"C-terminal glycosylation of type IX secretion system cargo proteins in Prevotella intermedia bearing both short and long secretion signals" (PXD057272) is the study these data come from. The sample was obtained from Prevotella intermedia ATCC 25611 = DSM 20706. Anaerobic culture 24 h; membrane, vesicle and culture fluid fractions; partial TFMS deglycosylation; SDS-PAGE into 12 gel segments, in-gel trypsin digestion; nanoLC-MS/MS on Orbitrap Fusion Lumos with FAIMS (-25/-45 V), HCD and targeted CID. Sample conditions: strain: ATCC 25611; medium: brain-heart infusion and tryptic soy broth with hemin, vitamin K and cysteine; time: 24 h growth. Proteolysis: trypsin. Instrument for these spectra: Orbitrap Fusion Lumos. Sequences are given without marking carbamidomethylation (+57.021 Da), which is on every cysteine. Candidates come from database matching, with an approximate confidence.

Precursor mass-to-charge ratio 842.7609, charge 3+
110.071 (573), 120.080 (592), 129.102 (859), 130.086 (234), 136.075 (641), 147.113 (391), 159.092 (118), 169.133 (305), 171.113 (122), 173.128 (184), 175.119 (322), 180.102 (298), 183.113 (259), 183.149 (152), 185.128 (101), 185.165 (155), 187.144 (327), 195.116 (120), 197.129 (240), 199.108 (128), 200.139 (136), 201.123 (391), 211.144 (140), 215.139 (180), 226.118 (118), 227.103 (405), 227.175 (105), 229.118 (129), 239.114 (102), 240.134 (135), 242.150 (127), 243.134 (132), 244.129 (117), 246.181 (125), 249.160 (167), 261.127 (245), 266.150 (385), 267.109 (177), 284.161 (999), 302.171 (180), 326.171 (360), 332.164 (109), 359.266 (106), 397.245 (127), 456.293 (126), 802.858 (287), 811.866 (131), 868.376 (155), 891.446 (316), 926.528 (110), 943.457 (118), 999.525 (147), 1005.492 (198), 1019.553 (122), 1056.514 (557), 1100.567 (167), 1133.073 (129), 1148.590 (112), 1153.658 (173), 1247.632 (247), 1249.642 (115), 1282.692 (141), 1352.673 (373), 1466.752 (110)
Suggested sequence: ISTIPEVIECHFTTGSYTMLVK - 90%
Mods: only the fixed ones | Elemental formula: C113H180N26O35S2 | Calculated mass: 2525.2546 Da | Explained intensity: 48% | Observed mass: 2525.261 Da
Fragment assignments:
y1 +K	147.113
y2 +V	246.181
y3 +L	359.266
y9	999.525
y10 +T	1100.567
y11 +F	1247.632
y16^2	943.457
y18^2 +PE	1056.514
b2 +IS	201.123
b3 +T	302.171
y1-18	129.102
y1-17	130.086
b2-18	183.113
b3-18	284.161
b4-18	397.245
a2	173.128
internal-PEV	326.171
Imm-H	110.071
Imm-F	120.080
Imm-Y	136.075